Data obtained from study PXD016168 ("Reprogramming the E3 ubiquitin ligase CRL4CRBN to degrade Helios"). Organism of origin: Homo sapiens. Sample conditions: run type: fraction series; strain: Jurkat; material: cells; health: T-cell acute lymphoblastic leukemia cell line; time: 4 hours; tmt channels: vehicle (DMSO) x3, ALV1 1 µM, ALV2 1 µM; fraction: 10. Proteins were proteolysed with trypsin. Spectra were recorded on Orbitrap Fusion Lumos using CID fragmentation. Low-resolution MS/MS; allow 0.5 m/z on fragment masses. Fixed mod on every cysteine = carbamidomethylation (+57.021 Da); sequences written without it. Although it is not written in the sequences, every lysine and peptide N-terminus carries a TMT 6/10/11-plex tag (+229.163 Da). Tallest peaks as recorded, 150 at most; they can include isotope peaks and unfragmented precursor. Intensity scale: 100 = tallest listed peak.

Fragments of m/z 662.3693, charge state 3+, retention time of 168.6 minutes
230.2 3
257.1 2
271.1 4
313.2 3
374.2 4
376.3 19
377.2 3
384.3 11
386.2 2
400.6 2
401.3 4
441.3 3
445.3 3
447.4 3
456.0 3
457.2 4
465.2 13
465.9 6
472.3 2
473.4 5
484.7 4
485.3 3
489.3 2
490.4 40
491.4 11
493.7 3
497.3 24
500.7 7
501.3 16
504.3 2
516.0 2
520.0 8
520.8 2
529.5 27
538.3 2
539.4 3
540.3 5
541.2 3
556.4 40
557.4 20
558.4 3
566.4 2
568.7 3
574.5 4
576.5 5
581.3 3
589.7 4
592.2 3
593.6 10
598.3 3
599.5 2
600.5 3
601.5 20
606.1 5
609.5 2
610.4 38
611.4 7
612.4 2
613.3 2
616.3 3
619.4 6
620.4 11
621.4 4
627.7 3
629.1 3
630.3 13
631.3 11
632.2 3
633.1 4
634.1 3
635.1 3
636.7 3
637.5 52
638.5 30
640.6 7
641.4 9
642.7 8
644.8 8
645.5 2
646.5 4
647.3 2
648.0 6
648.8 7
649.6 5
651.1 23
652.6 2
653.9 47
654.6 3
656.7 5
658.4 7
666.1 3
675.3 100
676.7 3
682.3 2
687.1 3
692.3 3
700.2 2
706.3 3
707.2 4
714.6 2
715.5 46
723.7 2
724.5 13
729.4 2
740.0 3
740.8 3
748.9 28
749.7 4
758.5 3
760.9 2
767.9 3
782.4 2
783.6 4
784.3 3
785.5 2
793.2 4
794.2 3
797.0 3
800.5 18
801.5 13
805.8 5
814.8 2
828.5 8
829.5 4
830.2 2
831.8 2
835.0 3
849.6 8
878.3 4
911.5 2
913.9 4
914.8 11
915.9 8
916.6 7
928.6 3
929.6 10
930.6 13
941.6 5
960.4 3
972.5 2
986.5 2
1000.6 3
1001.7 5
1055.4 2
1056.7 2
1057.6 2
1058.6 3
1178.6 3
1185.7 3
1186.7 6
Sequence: NIVPFEAGQYFNK (near certain, 99%)
Modified residues: only the fixed ones
Molecular formula: C88[13C]8H143N19[15N]2O24
Theoretical neutral mass: 1984.0824 Da
Error: +1.9 ppm
Share of listed intensity explained: 38%
Bonds covered: 8 of 12
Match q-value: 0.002
From protein: Cytochrome c oxidase assembly protein COX11, mitochondrial (COX11, Q9Y6N1)
Protein positions: 202-214
Precursor neutral mass: 1984.086 Da
Stretches of unproven order: N1-V3, P4-E6
Peak annotations: 376.3 is y1, 490.4 is y2, 637.5 is y3, 800.5 is y4, 928.6 is y5, 715.5 is y10^2, 556.4 is b3, 929.6 is b6, 1000.6 is b7, 529.5 is b8^2, 675.3 is b10^2, 748.9 is b11^2, 620.4 is y3-NH3, 465.2 is b6^2 or y5^2, 593.6 is y8^2 or b9^2, 377.2 is y1 isotope, 491.4 is y2 isotope, 621.4 is y3-NH3 isotope